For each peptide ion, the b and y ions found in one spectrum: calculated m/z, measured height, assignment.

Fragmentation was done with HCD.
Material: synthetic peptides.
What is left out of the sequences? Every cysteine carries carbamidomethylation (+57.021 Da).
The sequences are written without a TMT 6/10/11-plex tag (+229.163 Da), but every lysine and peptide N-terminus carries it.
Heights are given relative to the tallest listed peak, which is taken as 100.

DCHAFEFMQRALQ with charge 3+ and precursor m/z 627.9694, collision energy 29
147.0764 23 y1
321.6470 70 b3++
345.1971 20 b1
357.1656 100 b4++
430.6998 26 b5++
487.2987 8 y4
495.2211 55 b6++
505.2278 6 b2
568.7552 17 b7++
615.3573 31 y5
642.2867 15 b3
713.3239 10 b4
746.3978 24 y6
811.8739 9 b11++
868.4160 18 b12++
893.4662 33 y7
1022.5088 27 y8
1169.5771 18 y9
1240.6143 9 y10

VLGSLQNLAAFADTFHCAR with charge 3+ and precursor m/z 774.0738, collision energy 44
175.1190 12 y1
246.1561 5 y2
272.1265 4 y4++
329.2386 29 b1
396.1845 1 y6++
406.1867 10 y3
442.3227 19 b2
489.2165 1 y8++
499.3441 29 b3
543.2456 12 y4
586.3762 100 b4
690.3140 7 y5
699.4603 44 b5
791.3617 29 y6
827.5188 34 b6
906.3887 10 y7
941.5618 32 b7
977.4258 11 y8
1054.6458 3 b8
1124.4941 8 y9
1195.5312 10 y10
1266.5684 9 y11

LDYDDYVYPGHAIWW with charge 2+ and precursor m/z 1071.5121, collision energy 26
343.2543 2 b1
391.1765 4 y2
458.2812 5 b2
575.2977 1 y4
621.3445 1 b3
712.3566 2 y5
736.3715 5 b4
784.3669 30 b11++
819.8855 76 b12++
851.3984 9 b5
866.4308 24 y7
876.4276 100 b13++
969.4672 28 b14++
1014.4617 4 b6
1029.4941 5 y8
1113.5302 12 b7
1276.5935 21 b8
1291.6259 2 y10
1406.6528 1 y11
1430.6677 2 b10

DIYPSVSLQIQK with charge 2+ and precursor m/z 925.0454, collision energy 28
345.1971 34 b1
376.2757 23 y1
458.2812 53 b2
504.3343 25 y2
614.8768 6 y9++
617.4184 15 y3
621.3445 100 b3
696.4084 6 y10++
718.3973 3 b4
745.4769 10 y4
805.4293 5 b5
858.5610 6 y5
904.4977 15 b6
945.5930 21 y6
991.5298 6 b7
1044.6615 3 y7
1104.6139 4 b8
1131.6935 4 y8
1228.7462 51 y9
1232.6724 6 b9
1345.7565 5 b10
1391.8096 13 y10
1473.8151 3 b11
1504.8937 5 y11

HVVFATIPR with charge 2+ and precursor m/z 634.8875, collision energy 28
175.1190 27 y1
272.1717 31 y2
367.2291 100 b1
392.2394 13 b5++
442.7632 12 b6++
466.2975 72 b2
565.3660 35 b3
704.4090 43 y6
712.4344 16 b4
783.4715 14 b5
803.4774 75 y7
884.5192 25 b6
902.5458 81 y8
997.6032 24 b7
1094.6560 9 b8

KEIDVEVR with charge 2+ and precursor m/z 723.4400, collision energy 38
175.1190 57 y1
274.1874 100 y2
403.2299 3 y3
472.7945 45 b4++
502.2984 77 y4
522.3287 10 b5++
586.8500 32 b6++
617.3253 4 y5
636.3842 8 b7++
716.4707 14 b2
730.4094 9 y6
829.5547 5 b3
859.4520 6 y7
944.5817 52 b4
1043.6501 8 b5
1172.6927 22 b6

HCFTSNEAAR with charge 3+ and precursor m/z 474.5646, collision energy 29
175.1190 13 y1
184.1182 4 b1++
246.1561 9 y2
264.1335 66 b2++
280.6430 2 y5++
317.1932 32 y3
337.6677 46 b3++
367.2291 57 b1
374.6828 6 y7++
388.1916 35 b4++
431.7076 8 b5++
446.2358 29 y4
448.2170 3 y8++
488.7290 7 b6++
527.2598 61 b2
553.2504 10 b7++
560.2787 55 y5
588.7689 2 b8++
647.3107 100 y6
674.3282 19 b3
748.3584 77 y7
775.3759 9 b4
862.4079 5 b5
895.4268 10 y8

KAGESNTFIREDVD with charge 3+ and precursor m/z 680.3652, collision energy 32
134.0448 11 y1
233.1132 11 y2
294.2177 37 b1++
329.7362 26 b2++
358.2470 21 b3++
422.7683 74 b4++
466.2843 32 b5++
523.3057 53 b6++
573.8296 84 b7++
587.4281 5 b1
633.2839 11 y5
647.3638 100 b8++
703.9058 47 b9++
746.3679 11 y6
893.4363 16 y7
903.9911 11 b12++
994.4840 11 y8
1108.5270 5 y9
1195.5590 16 y10
1381.6230 5 y12
1452.6602 5 y13

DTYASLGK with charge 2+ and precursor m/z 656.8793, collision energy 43
345.1971 100 b1
376.2757 30 y1
433.2972 59 y2
446.2448 54 b2
546.3813 21 y3
609.3082 42 b3
633.4133 29 y4
680.3453 35 b4
704.4504 19 y5
767.3773 34 b5
867.5137 8 y6
880.4614 7 b6
937.4828 6 b7
968.5614 10 y7

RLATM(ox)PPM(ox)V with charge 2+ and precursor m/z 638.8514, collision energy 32
265.1216 4 y2
336.2237 2 b4++
362.1744 20 y3
386.2713 9 b1
409.7414 33 b5++
458.2678 40 b6++
459.2272 100 y4
499.3554 3 b2
506.7942 13 b7++
570.3925 6 b3
580.3119 44 b8++
671.4402 8 b4
818.4756 42 b5
915.5283 1 b6